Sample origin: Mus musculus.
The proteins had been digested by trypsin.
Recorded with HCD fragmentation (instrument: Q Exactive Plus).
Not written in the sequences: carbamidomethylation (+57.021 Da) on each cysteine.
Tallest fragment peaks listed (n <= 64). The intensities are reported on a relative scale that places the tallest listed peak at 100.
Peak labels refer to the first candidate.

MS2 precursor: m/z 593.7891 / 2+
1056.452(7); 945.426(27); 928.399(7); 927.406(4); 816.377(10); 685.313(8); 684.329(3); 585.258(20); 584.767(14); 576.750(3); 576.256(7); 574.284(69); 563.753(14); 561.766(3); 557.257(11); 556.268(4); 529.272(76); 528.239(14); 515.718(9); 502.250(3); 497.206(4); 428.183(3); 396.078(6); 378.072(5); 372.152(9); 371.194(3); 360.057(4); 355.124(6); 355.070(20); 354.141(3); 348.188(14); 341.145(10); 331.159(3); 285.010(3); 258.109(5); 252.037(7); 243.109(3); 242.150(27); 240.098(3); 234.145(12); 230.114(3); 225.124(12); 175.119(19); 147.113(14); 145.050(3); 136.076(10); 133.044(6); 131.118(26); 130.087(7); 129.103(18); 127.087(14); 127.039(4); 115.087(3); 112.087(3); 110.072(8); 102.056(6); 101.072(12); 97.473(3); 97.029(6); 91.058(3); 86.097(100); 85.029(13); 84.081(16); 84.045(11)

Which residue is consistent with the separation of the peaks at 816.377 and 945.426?
The interval measures 129.049 and matches glutamate (E), residue mass 129.043.

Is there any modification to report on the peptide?
Negative.

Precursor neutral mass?
1185.564 Da, found by subtracting 1.00728 from the m/z and multiplying the difference by 2.

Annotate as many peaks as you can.
ion	m/z
L/I immonium	86.097
y5	574.284
b2	242.150
y8	945.426
y1-H2O	129.103
K-NH3 immonium	84.081
y1	147.113
y3	348.188
y9-H2O 2+	528.239
y2	234.145
b2-NH3	225.124
Q immonium	101.072
E-H2O immonium	84.045
y5-NH3	557.257
internal PEN	341.145
y7	816.377
internal QEN	372.152
y6-NH3	685.313
y8-NH3	928.399
y9-NH3	1056.452
y1-NH3	130.087
E immonium	102.056
internal QE	258.109
y5-H2O	556.268
internal NQ	243.109
internal QE-CO	230.114
b3	371.194
internal QEN-H2O	354.141
y6-H2O	684.329
y3-NH3	331.159
internal QE-H2O	240.098

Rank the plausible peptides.
IQENQPENSK (confidence 0.99)